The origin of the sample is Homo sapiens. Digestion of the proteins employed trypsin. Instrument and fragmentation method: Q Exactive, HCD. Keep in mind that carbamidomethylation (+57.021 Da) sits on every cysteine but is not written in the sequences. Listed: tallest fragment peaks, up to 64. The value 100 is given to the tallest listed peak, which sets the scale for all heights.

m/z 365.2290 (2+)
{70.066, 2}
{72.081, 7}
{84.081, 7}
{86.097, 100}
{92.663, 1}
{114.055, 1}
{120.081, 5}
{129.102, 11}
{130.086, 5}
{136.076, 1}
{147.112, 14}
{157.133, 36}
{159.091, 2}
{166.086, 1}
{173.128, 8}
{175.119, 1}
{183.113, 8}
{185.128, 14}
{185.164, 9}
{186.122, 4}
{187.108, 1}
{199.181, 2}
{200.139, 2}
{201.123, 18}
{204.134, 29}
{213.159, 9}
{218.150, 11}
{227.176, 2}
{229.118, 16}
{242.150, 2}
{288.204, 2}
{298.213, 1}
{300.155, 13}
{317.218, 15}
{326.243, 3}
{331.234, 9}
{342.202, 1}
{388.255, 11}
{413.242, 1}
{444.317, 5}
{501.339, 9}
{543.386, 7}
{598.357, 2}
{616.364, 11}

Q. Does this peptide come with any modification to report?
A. None to report.

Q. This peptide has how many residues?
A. A total of 7 residues.

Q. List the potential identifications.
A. LDLALGK
Match probability: 99%

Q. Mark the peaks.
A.
ion	m/z
immonium K-NH3	84.081
immonium L/I	86.097
y1-H2O	129.102
y1-NH3	130.086
y1	147.112
internal LA-CO	157.133
internal LA	185.128
y2-H2O	186.122
y2-NH3	187.108
a2	201.123
y2	204.134
b2	229.118
internal ALG	242.150
internal LAL	298.213
internal DLA	300.155
y3	317.218
b3	342.202
y4	388.255
b4	413.242
y5	501.339
y6-H2O	598.357
y6	616.364

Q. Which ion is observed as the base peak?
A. m/z 86.097, ion immonium L/I, the immonium ion of leucine or isoleucine.